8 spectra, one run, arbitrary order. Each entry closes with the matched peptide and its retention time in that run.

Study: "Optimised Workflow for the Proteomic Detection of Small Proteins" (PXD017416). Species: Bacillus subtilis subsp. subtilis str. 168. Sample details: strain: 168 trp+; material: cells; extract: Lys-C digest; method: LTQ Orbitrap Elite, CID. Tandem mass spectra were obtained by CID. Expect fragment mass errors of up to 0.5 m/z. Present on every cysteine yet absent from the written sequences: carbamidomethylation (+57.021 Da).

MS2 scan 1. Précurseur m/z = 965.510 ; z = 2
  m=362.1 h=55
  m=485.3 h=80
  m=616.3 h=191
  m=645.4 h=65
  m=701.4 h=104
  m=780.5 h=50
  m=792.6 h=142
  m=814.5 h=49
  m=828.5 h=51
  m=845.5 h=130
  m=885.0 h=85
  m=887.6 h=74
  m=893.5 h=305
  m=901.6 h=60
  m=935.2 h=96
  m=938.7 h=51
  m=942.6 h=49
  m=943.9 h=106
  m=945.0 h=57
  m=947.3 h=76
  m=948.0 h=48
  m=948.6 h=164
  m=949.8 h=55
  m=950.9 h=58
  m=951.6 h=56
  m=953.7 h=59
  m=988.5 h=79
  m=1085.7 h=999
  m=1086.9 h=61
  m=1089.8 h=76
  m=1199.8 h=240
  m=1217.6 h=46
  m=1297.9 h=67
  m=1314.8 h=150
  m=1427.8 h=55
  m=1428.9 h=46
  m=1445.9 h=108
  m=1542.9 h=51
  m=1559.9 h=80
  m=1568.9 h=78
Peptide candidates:
- (carb)-TLLNMDNPPVFLAVASGK 85%
- other 15%
Ion assignments:
y4+	362.1
y7+	645.4
y8+	792.6
y10+	988.5
y11+	1085.7
y12+	1199.8
y13+	1314.8
y14+	1445.9
y15+	1559.9
y15++	780.5
y17++	893.5
b4+	485.3
b5+	616.3
b7+	845.5
b8+	942.6
b14+	1568.9
y13-NH3+	1297.9
y14-H2O+	1427.8
y15-NH3+	1542.9
b7-NH3+	828.5
tR = 150.4 min

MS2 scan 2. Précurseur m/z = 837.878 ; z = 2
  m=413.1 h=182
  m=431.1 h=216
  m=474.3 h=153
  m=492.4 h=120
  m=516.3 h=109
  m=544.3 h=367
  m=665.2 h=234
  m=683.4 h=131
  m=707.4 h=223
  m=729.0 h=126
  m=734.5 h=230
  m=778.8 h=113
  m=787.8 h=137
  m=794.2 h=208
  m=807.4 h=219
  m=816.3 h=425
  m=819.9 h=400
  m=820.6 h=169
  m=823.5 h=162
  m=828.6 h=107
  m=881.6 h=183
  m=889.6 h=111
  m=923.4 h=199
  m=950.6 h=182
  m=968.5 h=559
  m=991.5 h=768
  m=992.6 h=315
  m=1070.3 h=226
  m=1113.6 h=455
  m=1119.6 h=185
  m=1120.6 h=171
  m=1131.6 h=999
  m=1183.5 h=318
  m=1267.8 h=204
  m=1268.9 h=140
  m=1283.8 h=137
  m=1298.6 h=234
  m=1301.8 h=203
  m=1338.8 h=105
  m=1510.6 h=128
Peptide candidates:
- (carb)-GGSEGIYSFELDTEK 90%
Ion assignments:
y4+	492.4
y6+	734.5
y7+	881.6
y8+	968.5
y9+	1131.6
y11+	1301.8
y14++	787.8
b5+	431.1
b6+	544.3
b7+	707.4
b8+	794.2
b10+	1070.3
b11+	1183.5
b12+	1298.6
y4-H2O+	474.3
b5-H2O+	413.1
b9-H2O+	923.4
b14-H2O+	1510.6
a6+	516.3
tR = 112.2 min

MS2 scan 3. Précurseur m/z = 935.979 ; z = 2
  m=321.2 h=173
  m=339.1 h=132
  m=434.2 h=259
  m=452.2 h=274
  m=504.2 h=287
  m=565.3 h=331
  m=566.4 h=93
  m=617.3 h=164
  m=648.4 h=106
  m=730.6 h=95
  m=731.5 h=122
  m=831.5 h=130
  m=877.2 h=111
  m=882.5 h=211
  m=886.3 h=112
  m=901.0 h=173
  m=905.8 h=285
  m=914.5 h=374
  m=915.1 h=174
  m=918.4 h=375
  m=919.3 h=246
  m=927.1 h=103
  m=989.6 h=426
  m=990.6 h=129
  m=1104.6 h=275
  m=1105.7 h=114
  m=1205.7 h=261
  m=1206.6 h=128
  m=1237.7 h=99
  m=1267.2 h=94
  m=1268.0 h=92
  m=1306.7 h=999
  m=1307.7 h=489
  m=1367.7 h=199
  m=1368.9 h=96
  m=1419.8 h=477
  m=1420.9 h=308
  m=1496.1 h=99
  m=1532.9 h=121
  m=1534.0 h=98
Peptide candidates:
- (carb)-GHTLITTDGTTLLGADNK 90%
Ion assignments:
y5+	504.2
y6+	617.3
y7+	730.6
y8+	831.5
y10+	989.6
y11+	1104.6
y12+	1205.7
y13+	1306.7
y14+	1419.8
y15+	1532.9
y17++	886.3
b3+	339.1
b4+	452.2
b5+	565.3
b8+	882.5
b13+	1367.7
y9-H2O+	914.5
y17-H2O++	877.2
b3-H2O+	321.2
b4-H2O+	434.2
b6-H2O+	648.4
precursor-H2O++	927.1
b5+ iso1	566.4
y10+ iso1	990.6
y11+ iso1	1105.7
y12+ iso1	1206.6
y13+ iso1	1307.7
b13+ iso1	1368.9
y14+ iso1	1420.9
y15+ iso1	1534.0
tR = 94.1 min

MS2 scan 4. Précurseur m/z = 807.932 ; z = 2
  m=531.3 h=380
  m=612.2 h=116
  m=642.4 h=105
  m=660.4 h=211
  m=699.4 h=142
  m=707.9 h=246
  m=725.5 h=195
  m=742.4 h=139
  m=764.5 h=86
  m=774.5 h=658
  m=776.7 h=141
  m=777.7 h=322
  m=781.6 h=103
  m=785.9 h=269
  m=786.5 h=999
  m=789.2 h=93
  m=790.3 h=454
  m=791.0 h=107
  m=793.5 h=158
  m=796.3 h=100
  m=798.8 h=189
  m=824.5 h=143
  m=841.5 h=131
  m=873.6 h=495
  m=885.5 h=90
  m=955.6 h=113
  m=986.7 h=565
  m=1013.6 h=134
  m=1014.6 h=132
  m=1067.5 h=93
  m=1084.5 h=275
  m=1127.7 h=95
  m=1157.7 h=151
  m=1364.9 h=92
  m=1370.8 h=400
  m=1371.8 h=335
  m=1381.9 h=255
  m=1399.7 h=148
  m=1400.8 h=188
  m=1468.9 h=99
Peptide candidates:
- AEWAK(carb)LVNEPTVSK 90%
Ion assignments:
y5+	531.3
y6+	660.4
y7+	774.5
y8+	873.6
y9+	986.7
y10+	1157.7
y12++	707.9
b6+	742.4
b7+	841.5
b8+	955.6
b9+	1084.5
b12+	1381.9
b13+	1468.9
y6-H2O+	642.4
b5-NH3+	612.2
b6-NH3+	725.5
b7-NH3+	824.5
b9-NH3+	1067.5
b12-NH3+	1364.9
tR = 84.7 min

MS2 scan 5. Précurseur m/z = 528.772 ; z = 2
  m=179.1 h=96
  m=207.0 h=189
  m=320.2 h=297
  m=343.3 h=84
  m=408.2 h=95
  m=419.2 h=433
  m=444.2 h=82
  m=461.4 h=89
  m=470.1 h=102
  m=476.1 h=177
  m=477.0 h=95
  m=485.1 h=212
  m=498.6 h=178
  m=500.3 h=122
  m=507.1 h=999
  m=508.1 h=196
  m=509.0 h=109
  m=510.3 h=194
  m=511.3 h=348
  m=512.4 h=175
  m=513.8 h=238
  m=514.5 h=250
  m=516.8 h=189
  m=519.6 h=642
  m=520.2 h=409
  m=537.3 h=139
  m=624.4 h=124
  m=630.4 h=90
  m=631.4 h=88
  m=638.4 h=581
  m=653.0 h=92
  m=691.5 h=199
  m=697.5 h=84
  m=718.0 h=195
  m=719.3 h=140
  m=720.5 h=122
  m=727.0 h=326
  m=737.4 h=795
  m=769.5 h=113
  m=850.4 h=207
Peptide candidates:
- (carb)-YIVTEFNK 90%
Ion assignments:
y3+	408.2
y4+	537.3
y5+	638.4
y6+	737.4
y7+	850.4
b1+	207.0
b2+	320.2
b3+	419.2
y6-H2O+	719.3
a1+	179.1
precursor-H2O++	519.6
tR = 101.2 min

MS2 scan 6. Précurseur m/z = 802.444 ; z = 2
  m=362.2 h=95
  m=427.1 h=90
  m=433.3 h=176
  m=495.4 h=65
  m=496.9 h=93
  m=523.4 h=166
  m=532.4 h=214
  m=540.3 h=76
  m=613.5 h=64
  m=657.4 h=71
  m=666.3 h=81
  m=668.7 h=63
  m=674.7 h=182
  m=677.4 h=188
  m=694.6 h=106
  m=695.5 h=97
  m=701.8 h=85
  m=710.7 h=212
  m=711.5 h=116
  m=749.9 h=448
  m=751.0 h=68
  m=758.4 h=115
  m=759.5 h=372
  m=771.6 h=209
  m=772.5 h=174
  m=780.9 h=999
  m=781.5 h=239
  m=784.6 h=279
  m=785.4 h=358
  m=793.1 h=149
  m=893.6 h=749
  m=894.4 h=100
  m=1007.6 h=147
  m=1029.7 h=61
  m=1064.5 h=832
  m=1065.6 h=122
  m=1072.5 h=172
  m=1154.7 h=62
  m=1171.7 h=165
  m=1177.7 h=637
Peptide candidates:
- LAAK(carb)LGNPTYVATNK 90%
Ion assignments:
y3+	362.2
y4+	433.3
y5+	532.4
y6+	695.5
y8+	893.6
y9+	1007.6
y10+	1064.5
y11+	1177.7
y13++	710.7
b5+	540.3
b7+	711.5
b11+	1171.7
y6-H2O+	677.4
y9-H2O++	495.4
b5-NH3+	523.4
b11-NH3+	1154.7
y8+ iso1	894.4
y10+ iso1	1065.6
tR = 62.0 min

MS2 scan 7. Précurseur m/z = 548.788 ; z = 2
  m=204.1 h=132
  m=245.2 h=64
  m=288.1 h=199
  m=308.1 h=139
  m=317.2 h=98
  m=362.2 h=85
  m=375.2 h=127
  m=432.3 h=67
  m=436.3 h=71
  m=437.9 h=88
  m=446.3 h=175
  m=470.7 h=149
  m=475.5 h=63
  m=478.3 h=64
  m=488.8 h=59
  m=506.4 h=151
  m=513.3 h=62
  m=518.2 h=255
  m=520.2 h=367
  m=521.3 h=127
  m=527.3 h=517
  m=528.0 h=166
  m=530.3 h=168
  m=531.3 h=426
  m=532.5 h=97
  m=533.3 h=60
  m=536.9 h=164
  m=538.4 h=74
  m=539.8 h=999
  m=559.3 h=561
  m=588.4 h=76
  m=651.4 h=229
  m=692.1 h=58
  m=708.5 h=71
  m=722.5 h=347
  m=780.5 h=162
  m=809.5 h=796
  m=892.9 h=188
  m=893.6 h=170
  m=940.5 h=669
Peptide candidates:
- (carb)-IMSYIEIGK 90%
Ion assignments:
y2+	204.1
y3+	317.2
y4+	446.3
y5+	559.3
y6+	722.5
y7+	809.5
y8+	940.5
y8++	470.7
b2+	288.1
b3+	375.2
b4+	538.4
b5+	651.4
b6+	780.5
b7+	893.6
b4-H2O+	520.2
precursor-H2O++	539.8
b4-H2O+ iso1	521.3
tR = 139.2 min

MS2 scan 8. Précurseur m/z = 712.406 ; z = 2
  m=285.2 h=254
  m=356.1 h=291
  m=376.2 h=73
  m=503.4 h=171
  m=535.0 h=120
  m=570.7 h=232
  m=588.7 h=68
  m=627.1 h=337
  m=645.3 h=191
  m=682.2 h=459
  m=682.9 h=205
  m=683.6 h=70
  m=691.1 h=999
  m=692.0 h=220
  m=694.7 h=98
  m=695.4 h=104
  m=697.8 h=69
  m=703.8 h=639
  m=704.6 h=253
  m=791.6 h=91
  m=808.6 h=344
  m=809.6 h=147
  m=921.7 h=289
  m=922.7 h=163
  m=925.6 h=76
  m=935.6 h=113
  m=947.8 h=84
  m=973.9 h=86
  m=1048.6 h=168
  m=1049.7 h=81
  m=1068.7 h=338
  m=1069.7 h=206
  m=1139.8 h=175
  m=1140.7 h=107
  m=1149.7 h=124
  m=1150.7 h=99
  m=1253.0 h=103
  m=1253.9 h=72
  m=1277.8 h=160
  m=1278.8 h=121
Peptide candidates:
- (carb)-QLAFLYRLTQK 90%
Ion assignments:
y3+	376.2
y6+	808.6
y7+	921.7
y8+	1068.7
y8++	535.0
y9+	1139.8
y9++	570.7
y10+	1253.0
y10++	627.1
b2+	285.2
b4+	503.4
b7+	935.6
b8+	1048.6
b9+	1149.7
b10+	1277.8
y6-NH3+	791.6
precursor-H2O++	703.8
y6+ iso1	809.6
y7+ iso1	922.7
b8+ iso1	1049.7
y8+ iso1	1069.7
y9+ iso1	1140.7
b9+ iso1	1150.7
y10+ iso1	1253.9
b10+ iso1	1278.8
tR = 122.1 min